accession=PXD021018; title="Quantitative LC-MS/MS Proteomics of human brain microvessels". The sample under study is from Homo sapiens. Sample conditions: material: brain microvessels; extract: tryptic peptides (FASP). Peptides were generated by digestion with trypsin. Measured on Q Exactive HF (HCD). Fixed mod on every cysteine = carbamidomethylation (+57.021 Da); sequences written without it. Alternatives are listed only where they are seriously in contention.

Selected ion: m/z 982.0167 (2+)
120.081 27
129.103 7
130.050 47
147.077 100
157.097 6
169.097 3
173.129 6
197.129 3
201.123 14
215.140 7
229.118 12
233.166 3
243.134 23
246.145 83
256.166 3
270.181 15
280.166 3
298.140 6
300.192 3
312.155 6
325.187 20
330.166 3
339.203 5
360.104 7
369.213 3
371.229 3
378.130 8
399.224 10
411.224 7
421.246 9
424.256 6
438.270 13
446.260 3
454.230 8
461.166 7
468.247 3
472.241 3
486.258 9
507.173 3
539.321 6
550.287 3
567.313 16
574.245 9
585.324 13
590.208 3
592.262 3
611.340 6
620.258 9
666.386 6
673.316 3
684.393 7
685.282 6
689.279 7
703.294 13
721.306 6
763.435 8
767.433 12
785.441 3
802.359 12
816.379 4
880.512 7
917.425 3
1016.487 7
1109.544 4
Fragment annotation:
120.08: F immonium
129.10: a2
130.05: y1-NH3
147.08: y1
157.10: b2
173.13: internal-VT-CO
197.13: internal-TI-H2O
201.12: internal-VT
215.14: internal-TI
229.12: y2-NH3
243.13: internal-IE
246.15: y2
270.18: b3
300.19: internal-VVT
312.16: internal-IES-H2O
330.17: internal-IES
360.10: internal-EDD
371.23: a4
378.13: internal-DDF
399.22: b4
446.26: y4
468.25: b5-H2O
486.26: b5
507.17: internal-EDDF
567.31: b6-H2O
585.32: b6
666.39: b7-H2O
684.39: b7
767.43: b8-H2O
785.44: b8
880.51: b9-H2O
Match: GVIESVVTIEDDFITVVQ
Assignment confidence: high
Chemical formula: C88H143N19O31
Calculated monoisotopic mass: 1962.0197 Da
Precursor mass error: -0.5 ppm
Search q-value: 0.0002
Source protein: Microtubule-associated protein 2 (MAP2, P11137)
Species: Homo sapiens
Cleavage: one end was not made by the enzyme